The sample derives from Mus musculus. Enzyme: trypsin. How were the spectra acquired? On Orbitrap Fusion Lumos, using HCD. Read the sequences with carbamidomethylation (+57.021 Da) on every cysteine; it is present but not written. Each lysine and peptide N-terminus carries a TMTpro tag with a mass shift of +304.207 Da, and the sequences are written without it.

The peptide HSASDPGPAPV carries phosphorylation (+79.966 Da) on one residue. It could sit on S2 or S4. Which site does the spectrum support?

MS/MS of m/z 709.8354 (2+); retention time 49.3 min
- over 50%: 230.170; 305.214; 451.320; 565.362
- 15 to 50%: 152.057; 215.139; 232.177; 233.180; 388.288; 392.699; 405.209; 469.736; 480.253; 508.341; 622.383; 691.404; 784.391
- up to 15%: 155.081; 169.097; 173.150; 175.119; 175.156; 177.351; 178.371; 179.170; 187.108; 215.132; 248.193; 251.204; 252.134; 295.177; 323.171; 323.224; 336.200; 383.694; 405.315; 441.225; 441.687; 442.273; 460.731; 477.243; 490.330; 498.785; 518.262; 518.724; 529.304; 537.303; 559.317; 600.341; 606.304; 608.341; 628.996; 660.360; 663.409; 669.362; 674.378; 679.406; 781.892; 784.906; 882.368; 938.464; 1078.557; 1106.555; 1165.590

Looking at b2 at 529.304 and b3 at 600.341, the match is with S4, not with S2. The modification lies on S4, hence HSAS[Phospho]DPGPAPV.

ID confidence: very strong
Peak labels: 215.139 -> y2; 537.303 -> y6; 442.273 -> b1; 529.304 -> b2; 600.341 -> b3; 882.368 -> b5; 441.687 -> b5++; 518.724 -> b7++; 669.362 -> b4-H3PO4; 784.391 -> b5-H3PO4; 392.699 -> b5-H3PO4++; 441.225 -> b6-H3PO4++; 938.464 -> b7-H3PO4; 469.736 -> b7-H3PO4++; 518.262 -> b8-H3PO4++; 1106.555 -> b9-H3PO4; 252.134 -> int(PGP); 323.171 -> int(PGPA); 305.214 -> whole tag